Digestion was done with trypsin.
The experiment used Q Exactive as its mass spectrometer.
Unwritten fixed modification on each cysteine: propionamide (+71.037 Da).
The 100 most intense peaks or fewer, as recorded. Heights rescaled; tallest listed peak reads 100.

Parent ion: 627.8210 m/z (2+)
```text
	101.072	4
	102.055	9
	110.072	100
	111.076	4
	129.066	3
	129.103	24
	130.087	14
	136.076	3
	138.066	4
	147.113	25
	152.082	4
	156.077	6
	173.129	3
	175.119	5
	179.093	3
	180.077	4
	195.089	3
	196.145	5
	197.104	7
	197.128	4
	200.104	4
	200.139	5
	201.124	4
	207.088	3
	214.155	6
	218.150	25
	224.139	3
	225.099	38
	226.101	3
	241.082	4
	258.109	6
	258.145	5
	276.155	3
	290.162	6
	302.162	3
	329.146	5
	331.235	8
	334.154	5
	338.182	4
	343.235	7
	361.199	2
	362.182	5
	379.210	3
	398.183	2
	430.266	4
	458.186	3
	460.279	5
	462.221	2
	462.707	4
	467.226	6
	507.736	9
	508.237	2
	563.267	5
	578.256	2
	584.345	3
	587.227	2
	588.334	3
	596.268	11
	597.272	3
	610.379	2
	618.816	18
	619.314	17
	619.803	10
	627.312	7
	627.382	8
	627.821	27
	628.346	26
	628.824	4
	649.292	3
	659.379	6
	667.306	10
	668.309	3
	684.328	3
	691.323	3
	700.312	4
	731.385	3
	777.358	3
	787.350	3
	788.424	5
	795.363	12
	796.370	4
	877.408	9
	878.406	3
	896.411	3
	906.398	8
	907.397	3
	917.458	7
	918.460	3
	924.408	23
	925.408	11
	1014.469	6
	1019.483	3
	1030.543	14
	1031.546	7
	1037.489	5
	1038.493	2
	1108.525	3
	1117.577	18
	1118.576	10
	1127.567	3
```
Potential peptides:
#1 HSLEEAQEIAK (confidence 0.99)
Error: +1.8 ppm; Explained intensity: 72%; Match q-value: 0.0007; Measured neutral mass: 1253.627 Da; Specificity: one end was not made by the enzyme
Ion assignments:
imm. Q: 101.07
imm. E: 102.06
imm. H: 110.07
imm. H isotope: 111.08
y1-H2O: 129.10
y1-NH3: 130.09
y1: 147.11
a2: 197.10
int AQ: 200.10
y2-H2O: 200.14
y2-NH3: 201.12
b2-H2O: 207.09
y2: 218.15
b2: 225.10
b2 isotope: 226.10
int QE: 258.11
int EAQ: 329.15
y3: 331.24
b6++: 334.15
b3: 338.18
b7++: 398.18
int EEAQ: 458.19
y4: 460.28
b8++: 462.71
b4: 467.23
b5-H2O: 578.26
y5: 588.33
b5: 596.27
b5 isotope: 597.27
prec-H2O++: 618.82
prec-H2O++ isotope: 619.31
prec++: 627.82
b6-H2O: 649.29
y6: 659.38
b6: 667.31
b6 isotope: 668.31
b7-H2O: 777.36
y7: 788.42
b7: 795.36
b7 isotope: 796.37
a8: 896.41
b8-H2O: 906.40
b8-H2O isotope: 907.40
y8: 917.46
y8 isotope: 918.46
b8: 924.41
b8 isotope: 925.41
b9-H2O: 1019.48
y9: 1030.54
y9 isotope: 1031.55
b9: 1037.49
b9 isotope: 1038.49
b10: 1108.53
y10: 1117.58
y10 isotope: 1118.58